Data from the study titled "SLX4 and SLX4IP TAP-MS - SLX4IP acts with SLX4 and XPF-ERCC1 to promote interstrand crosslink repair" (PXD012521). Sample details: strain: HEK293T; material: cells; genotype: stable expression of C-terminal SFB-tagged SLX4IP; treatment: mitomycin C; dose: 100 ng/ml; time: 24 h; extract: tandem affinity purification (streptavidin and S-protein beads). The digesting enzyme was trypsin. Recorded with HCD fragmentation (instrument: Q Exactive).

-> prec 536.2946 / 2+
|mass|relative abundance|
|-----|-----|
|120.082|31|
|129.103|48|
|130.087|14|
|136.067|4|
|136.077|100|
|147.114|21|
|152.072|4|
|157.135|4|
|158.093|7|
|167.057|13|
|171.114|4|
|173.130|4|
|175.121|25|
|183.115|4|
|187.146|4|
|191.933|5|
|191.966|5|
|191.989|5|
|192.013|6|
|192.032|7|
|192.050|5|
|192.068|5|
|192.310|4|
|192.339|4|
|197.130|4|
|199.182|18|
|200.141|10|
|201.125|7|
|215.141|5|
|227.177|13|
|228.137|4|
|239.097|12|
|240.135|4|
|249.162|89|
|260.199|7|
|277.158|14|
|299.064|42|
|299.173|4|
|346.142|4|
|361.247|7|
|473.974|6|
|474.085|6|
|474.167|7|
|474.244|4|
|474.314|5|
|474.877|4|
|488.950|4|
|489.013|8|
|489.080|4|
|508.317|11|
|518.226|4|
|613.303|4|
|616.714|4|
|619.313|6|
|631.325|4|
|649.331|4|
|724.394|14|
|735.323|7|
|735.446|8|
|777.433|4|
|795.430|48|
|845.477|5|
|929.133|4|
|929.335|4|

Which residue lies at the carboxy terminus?
Lysine, i.e. K.

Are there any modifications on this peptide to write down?
No modification to report.

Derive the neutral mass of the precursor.
From (m/z − 1.00728) × 2 we get 1070.575 Da.

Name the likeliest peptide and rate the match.
YIATDFTLK - confident, 99%

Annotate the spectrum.
Imm-F 120.08, y1-H2O 129.10, y1-NH3 130.09, Imm-Y 136.08, y1 147.11, TL-CO internal 187.15, TL-H2O internal 197.13, TL internal 215.14, a2 249.16, y2 260.20, b2 277.16, y3 361.25, y4 508.32, y6 724.39, y7 795.43

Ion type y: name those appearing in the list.
y1, y2, y3, y4, y6 and y7.

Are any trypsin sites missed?
Count: 0.

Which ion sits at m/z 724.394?
You are looking at y6 at m/z 724.394, which corresponds to the last 6 residues (TDFTLK), charge 1+.